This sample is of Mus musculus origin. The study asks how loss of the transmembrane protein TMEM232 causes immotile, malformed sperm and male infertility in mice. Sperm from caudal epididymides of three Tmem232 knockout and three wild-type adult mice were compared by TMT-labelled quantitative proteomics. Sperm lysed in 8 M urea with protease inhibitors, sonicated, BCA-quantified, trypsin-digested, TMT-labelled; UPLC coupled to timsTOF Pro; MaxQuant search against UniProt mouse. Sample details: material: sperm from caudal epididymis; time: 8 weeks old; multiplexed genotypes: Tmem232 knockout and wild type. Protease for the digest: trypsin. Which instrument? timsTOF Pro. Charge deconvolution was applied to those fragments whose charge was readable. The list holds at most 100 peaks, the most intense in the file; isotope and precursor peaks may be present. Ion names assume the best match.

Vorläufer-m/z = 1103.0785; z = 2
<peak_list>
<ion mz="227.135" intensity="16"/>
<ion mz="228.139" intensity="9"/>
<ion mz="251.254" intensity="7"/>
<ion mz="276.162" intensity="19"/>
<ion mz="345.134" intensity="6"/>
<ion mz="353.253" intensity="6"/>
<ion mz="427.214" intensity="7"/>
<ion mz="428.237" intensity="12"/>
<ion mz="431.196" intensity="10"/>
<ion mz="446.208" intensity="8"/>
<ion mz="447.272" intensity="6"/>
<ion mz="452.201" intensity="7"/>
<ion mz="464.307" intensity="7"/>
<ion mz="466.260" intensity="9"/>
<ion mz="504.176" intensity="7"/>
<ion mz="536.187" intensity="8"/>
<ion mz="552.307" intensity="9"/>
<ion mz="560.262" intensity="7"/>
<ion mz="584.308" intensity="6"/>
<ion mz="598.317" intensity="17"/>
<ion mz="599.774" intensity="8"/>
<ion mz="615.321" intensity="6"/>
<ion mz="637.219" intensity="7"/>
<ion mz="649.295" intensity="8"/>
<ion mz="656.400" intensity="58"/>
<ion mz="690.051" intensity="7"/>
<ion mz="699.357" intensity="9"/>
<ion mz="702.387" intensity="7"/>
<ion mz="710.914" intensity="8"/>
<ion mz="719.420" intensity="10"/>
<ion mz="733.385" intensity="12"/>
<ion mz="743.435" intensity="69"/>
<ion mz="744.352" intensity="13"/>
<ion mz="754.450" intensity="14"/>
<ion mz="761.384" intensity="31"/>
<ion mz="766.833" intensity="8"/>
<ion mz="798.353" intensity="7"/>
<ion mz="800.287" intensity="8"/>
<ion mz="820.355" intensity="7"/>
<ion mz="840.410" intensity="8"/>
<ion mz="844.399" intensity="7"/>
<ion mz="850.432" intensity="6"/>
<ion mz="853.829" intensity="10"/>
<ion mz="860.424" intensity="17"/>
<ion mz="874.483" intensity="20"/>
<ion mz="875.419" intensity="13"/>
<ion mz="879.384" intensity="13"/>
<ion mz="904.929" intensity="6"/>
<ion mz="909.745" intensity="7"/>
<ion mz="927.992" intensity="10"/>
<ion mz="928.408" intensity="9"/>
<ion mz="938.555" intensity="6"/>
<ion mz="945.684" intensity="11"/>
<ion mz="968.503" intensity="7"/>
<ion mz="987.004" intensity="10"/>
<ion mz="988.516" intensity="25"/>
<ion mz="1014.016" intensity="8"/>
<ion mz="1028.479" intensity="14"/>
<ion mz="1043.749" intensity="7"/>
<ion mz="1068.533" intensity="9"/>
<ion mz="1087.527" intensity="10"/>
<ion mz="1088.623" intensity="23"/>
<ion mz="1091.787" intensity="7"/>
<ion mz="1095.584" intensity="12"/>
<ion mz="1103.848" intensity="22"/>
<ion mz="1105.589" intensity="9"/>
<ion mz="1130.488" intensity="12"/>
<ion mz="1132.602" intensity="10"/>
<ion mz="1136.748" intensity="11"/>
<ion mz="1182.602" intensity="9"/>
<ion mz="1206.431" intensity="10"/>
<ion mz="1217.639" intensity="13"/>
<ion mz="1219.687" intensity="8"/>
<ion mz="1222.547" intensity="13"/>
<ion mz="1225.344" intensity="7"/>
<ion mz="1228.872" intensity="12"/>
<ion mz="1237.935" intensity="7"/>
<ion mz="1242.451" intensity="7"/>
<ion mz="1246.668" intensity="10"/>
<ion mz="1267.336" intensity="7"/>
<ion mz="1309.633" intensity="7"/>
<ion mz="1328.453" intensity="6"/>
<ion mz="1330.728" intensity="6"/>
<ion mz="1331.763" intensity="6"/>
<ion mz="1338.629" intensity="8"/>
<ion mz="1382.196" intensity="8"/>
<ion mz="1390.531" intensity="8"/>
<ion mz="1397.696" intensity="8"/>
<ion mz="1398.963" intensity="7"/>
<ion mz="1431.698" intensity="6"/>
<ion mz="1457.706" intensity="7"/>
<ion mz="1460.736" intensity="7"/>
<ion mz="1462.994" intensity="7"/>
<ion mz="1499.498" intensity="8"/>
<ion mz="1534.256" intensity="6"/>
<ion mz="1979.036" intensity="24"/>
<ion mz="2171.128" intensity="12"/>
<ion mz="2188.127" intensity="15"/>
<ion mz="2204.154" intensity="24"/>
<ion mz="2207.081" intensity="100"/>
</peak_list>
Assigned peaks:
276.16: y2 +TR
656.40: y6
743.44: y7 +S
874.48: y8 +M
1088.62: y10 +TL
1217.64: y11 +E
1330.73: y12 +L
1979.04: y18
227.14: b2 +[+26.0157]-LS
598.32: b6
761.38: b7 +Y
875.42: b8 +N
988.52: b9 +L
466.26: b5-H2O
744.35: b7-NH3
733.39: a7
What it could be:
1. [+26.0157]-LSISGNYNLETLMSPLGITR (confidence 90%)
PTMs: an acetaldehyde adduct on the N-terminus
Calculated mass: 2204.1511 Da
Bond coverage: 10 of 19
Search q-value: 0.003
Species: Mus musculus
Precursor neutral mass: 2204.142 Da
Order not fixed by the main ion series: L1-S2, I3-N6, T11-L12, P15-I18, T19-R20